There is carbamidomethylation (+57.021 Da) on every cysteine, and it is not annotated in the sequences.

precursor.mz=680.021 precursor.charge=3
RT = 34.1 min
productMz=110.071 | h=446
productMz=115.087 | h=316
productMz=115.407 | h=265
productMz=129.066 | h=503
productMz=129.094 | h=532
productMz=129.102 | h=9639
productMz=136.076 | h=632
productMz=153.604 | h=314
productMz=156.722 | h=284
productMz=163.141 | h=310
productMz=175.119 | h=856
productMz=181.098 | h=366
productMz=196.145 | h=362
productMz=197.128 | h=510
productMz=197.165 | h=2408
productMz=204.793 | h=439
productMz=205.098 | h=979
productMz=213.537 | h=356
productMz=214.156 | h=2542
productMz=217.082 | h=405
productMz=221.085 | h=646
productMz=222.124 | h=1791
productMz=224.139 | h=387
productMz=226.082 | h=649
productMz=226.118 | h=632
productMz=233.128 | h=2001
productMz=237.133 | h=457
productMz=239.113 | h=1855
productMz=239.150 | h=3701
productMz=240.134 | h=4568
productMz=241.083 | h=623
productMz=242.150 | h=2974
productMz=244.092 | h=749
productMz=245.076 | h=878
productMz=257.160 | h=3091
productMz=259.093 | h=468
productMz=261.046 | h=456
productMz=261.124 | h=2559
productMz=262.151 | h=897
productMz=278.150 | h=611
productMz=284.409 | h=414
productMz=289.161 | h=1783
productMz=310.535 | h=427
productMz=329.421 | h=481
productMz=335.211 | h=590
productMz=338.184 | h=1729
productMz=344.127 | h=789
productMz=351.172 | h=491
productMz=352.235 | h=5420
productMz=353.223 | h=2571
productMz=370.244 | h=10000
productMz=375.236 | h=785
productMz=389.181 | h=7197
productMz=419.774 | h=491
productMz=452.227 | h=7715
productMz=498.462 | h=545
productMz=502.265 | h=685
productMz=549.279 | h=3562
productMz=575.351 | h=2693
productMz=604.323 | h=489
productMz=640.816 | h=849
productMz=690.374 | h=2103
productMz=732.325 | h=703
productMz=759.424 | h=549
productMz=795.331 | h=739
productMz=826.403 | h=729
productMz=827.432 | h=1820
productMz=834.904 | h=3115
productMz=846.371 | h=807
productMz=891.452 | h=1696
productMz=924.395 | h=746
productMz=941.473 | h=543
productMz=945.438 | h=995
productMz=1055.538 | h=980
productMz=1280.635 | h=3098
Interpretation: KQIPYQPQNNHDSLLSR
Reliability: 0.99
Calculated monoisotopic mass: 2037.0392 Da; Share of listed intensity explained: 57%; Protein: Tubby-related protein 3 (TULP3, O75386)
Fragment ions:
ion	m/z
H immonium	110.071
Y immonium	136.076
y1+	175.119
int. QI-CO	214.156
int. QP	226.118
int. PY-CO	233.128
b2-H2O+	239.150
b2-NH3+	240.134
int. QI	242.150
b2+	257.160
int. PY	261.124
y2+	262.151
b3-H2O+	352.235
b3-NH3+	353.223
b3+	370.244
y3+	375.236
int. PYQ	389.181
int. QIPY	502.265
y5+	575.351
y11++	640.816
y6+	690.374
y14-NH3++	826.403
y7+	827.432
y14++	834.904
y15++	891.452
y8+	941.473
y9+	1055.538
y11+	1280.635

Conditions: The origin of the sample is Homo sapiens. The peptide ions were fragmented by HCD.